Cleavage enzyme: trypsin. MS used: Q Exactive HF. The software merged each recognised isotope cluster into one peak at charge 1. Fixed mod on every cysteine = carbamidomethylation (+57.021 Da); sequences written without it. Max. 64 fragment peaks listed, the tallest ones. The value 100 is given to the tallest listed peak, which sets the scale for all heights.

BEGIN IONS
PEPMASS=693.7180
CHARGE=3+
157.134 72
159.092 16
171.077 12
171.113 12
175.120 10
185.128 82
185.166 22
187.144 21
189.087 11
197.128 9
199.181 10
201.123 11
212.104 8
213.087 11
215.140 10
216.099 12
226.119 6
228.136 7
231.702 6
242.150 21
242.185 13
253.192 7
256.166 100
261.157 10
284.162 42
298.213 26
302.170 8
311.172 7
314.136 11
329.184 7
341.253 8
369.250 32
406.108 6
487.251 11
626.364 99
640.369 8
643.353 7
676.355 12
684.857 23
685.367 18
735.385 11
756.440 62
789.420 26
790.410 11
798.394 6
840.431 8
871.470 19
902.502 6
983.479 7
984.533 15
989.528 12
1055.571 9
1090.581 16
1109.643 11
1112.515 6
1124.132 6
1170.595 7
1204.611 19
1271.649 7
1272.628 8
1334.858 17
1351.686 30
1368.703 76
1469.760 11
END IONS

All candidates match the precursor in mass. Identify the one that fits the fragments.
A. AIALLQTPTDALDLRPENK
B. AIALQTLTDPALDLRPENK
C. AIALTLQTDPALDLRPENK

A. Matched fragment ions of the b and y series: 16 for A, 12 for B and 12 for C.

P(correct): 99%
Fragment annotation:
- 157.134: a2
- 185.128: b2
- 242.150: int. LQ
- 256.166: b3
- 261.157: y2
- 298.213: int. IAL
- 314.136: int. PTD
- 341.253: a4
- 369.250: b4
- 487.251: y4
- 643.353: y5
- 676.355: y12-NH3²⁺
- 684.857: y12²⁺
- 735.385: y13²⁺
- 756.440: y6
- 790.410: y14-H2O²⁺
- 871.470: y7
- 984.533: y8
- 1055.571: y9
- 1170.595: y10
- 1271.649: y11
- 1351.686: y12-NH3
- 1368.703: y12
- 1469.760: y13